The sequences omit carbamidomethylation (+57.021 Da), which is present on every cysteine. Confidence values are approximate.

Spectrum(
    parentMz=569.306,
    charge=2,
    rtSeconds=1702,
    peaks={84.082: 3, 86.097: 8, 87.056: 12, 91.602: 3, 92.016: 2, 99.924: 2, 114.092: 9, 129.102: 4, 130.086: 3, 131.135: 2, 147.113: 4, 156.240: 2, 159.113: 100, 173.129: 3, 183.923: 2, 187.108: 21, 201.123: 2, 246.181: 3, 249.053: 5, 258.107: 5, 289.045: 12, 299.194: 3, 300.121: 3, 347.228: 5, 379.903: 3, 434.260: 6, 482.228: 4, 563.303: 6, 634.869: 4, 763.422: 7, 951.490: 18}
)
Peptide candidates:
1. SVSTSLESTVK (0.99)
PTMs: none
Chemical formula: C47H84N12O20
Stretches of unproven order: S1-V2, S3-T4, S5-L6
Peaks accounted for: y1 at 147.113, y2 at 246.181, y3 at 347.228, y4 at 434.260, y5 at 563.303, y7 at 763.422, y9 at 951.490, b2 at 187.108, y1-H2O at 129.102, y1-NH3 at 130.086, a2 at 159.113, SL-CO internal at 173.129, SL internal at 201.123, imm(K-NH3) at 84.082, imm(L/I) at 86.097

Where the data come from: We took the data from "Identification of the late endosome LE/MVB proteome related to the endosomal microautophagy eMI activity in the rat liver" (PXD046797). The sample analysed here came from Rattus norvegicus. Conditions of this sample: material: liver subcellular fraction; extract: co-immunoprecipitation. The enzyme used for digestion was trypsin.